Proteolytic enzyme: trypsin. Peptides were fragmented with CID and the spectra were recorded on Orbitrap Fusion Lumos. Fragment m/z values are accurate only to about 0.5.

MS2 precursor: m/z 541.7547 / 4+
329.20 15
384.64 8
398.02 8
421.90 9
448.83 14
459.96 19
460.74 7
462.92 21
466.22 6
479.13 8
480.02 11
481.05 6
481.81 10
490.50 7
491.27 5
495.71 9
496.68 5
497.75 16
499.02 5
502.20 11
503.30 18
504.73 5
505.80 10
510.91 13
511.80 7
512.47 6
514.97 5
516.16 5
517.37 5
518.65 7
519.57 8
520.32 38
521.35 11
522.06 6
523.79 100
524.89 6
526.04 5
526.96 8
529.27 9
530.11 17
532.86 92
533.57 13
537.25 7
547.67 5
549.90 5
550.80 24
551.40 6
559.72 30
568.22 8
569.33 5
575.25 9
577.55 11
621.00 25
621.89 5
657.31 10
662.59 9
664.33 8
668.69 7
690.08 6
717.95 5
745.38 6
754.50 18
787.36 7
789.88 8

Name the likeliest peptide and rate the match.
(+304.21)-HGSGSGHSSSHGQHGSGSGR 99%

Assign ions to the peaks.
y6: 520.32
y13^2+: 621.00
b7^2+: 462.92
y6-NH3 or b13^3+: 503.30
b13^2+: 754.50
y7^2+: 329.20
y6 13C: 521.35
y12^2+: 577.55
y7: 657.31
y9^2+: 421.90
y17^2+: 789.88
b6: 787.36
y15^2+: 717.95

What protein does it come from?
Hornerin (HRNR, Q86YZ3), residues 2188 to 2207.

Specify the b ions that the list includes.
b6, b7 and b13.

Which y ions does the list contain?
y6, y7, y9, y12, y13, y15 and y17.